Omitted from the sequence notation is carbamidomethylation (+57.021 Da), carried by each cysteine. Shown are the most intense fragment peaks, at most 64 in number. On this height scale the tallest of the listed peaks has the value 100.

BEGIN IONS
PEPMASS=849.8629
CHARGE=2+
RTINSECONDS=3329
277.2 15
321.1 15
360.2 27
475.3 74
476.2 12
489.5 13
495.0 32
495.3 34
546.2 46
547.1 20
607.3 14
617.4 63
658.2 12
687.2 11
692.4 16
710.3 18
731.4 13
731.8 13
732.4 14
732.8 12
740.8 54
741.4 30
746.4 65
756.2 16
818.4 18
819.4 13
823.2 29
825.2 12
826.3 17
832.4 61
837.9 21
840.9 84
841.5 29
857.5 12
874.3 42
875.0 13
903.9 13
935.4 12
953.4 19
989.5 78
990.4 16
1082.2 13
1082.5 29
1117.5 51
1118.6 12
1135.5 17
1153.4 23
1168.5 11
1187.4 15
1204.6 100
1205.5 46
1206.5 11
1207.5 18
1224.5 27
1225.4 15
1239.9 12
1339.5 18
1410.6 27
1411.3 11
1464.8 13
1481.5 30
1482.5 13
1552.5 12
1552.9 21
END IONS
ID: SMFESQDQEAADAAAK
Assignment confidence: secure
Mods: none | Formula: C69H107N19O29S | Theoretical neutral mass: 1697.7203 Da | Organism: Prymnesium parvum | Observed mass: 1697.711 Da | Order not shown by the fragments: S1-M2, F3-E4
Interpreted peaks:
y4	360.2
y5	475.3
y6	546.2
y7	617.4
y8	746.4
y9	874.3
y10	989.5
y11	1117.5
y12	1204.6
y14++	740.8
b4	495.0
b6	710.3
b7	825.2
b8	953.4
b9	1082.5
b10	1153.4
b11	1224.5
b12	1339.5
b13	1410.6
b14	1481.5
b15	1552.5
y9-NH3	857.5
b6-H2O	692.4
b8-H2O	935.4
b10-H2O	1135.5
b11-NH3	1207.5
precursor-H2O++	840.9
y5 isotope	476.2
y6 isotope	547.1
y10 isotope	990.4
y11 isotope	1118.6
y12 isotope	1205.5
b11 isotope	1225.4
b14 isotope	1482.5

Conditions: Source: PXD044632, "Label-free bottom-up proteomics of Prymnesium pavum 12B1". Sample origin: Prymnesium parvum. The sample: strain: 12B1; material: lyophilized cell pellet; extract: tryptic peptides (urea/SDS lysate). Cleavage enzyme: trypsin. Measured on Orbitrap Fusion (CID). MS2 resolution: low (0.5 m/z tolerance).